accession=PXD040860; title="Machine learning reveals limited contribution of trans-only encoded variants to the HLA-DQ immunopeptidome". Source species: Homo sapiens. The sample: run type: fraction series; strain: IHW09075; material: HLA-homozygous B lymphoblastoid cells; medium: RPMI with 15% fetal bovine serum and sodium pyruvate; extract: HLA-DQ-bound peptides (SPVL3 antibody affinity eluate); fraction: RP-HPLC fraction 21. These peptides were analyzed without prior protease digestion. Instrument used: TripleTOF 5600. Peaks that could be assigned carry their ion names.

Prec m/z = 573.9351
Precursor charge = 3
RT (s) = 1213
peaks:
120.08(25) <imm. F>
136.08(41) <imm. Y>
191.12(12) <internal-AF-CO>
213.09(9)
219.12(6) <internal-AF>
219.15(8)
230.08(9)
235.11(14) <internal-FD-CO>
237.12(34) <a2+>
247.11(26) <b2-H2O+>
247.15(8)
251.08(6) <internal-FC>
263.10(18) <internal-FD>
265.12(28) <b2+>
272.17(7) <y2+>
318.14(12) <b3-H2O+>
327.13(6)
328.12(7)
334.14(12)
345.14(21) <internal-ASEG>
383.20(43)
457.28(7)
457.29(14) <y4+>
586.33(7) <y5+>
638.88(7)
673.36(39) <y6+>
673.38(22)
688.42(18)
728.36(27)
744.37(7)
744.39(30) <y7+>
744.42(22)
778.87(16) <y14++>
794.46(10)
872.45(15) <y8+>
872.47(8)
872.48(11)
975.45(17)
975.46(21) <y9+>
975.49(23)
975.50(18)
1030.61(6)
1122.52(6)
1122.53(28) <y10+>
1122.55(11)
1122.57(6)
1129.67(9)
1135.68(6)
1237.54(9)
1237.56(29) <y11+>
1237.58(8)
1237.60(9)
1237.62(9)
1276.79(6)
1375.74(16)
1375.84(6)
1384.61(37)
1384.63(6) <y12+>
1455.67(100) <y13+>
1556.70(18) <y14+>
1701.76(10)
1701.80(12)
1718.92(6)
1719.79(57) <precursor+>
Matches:
* YTAFDFCQASEGKRP (0.99)
Modifications: none
Molecular formula: C76H110N20O24S
Share of listed intensity explained: 57%
Backbone bonds with an ion: 12 of 14
Source protein: Transmembrane 9 superfamily member 2 (TM9SF2, Q99805)
Location: 78-92